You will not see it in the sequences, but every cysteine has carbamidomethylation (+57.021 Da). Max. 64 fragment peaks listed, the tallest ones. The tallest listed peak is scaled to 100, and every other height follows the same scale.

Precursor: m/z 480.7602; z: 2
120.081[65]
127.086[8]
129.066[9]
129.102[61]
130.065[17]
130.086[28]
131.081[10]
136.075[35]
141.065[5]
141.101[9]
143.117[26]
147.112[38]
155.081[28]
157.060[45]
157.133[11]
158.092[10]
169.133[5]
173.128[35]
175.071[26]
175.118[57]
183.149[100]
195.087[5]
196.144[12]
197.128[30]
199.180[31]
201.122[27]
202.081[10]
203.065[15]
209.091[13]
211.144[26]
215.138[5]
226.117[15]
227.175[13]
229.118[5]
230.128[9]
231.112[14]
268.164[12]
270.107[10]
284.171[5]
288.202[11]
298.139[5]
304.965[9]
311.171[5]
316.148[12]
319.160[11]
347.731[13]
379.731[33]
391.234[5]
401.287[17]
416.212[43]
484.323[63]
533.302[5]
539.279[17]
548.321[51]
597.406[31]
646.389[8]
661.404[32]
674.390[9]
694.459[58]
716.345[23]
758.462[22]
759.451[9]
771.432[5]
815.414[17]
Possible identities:
- SDPIM[+15.9949]LLR (prob. 99%)
Modified residues: oxidation on M5 | Chemical formula: C41H73N11O13S | Theoretical neutral mass: 959.5110 Da | Precursor error: -5.4 ppm | Bond coverage: 6 of 7 | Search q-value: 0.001 | Source protein: Pyruvate dehydrogenase E1 component subunit alpha, testis-specific form, mitochondrial (Pdha2, P35487) | Species: Mus musculus | Precursor neutral mass: 959.506 Da | Residues the ladder does not order: S1-D2
Interpreted peaks:
120.081[65] = ?
127.086[8] = ?
129.066[9] = ?
129.102[61] = ?
130.065[17] = ?
130.086[28] = ?
131.081[10] = ?
136.075[35] = ?
141.065[5] = ?
141.101[9] = ?
143.117[26] = ?
147.112[38] = ?
155.081[28] = ?
157.060[45] = ?
157.133[11] = ?
158.092[10] = y1-NH3
169.133[5] = ?
173.128[35] = ?
175.071[26] = a2
175.118[57] = y1
183.149[100] = ?
195.087[5] = ?
196.144[12] = ?
197.128[30] = ?
199.180[31] = ?
201.122[27] = ?
202.081[10] = ?
203.065[15] = b2
209.091[13] = ?
211.144[26] = ?
215.138[5] = ?
226.117[15] = ?
227.175[13] = ?
229.118[5] = ?
230.128[9] = ?
231.112[14] = ?
268.164[12] = ?
270.107[10] = ?
284.171[5] = ?
288.202[11] = y2
298.139[5] = ?
304.965[9] = ?
311.171[5] = ?
316.148[12] = ?
319.160[11] = ?
347.731[13] = y6-CH4SO^2
379.731[33] = y6^2
391.234[5] = ?
401.287[17] = y3
416.212[43] = ?
484.323[63] = y4-CH4SO
533.302[5] = ?
539.279[17] = ?
548.321[51] = y4
597.406[31] = y5-CH4SO
646.389[8] = ?
661.404[32] = y5
674.390[9] = ?
694.459[58] = y6-CH4SO
716.345[23] = ?
758.462[22] = y6
759.451[9] = ?
771.432[5] = ?
815.414[17] = ?

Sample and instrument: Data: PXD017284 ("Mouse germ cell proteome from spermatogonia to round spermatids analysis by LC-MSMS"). The sample is from Mus musculus. For digestion, trypsin was used. The instrument was Q Exactive HF, and the fragmentation method was HCD.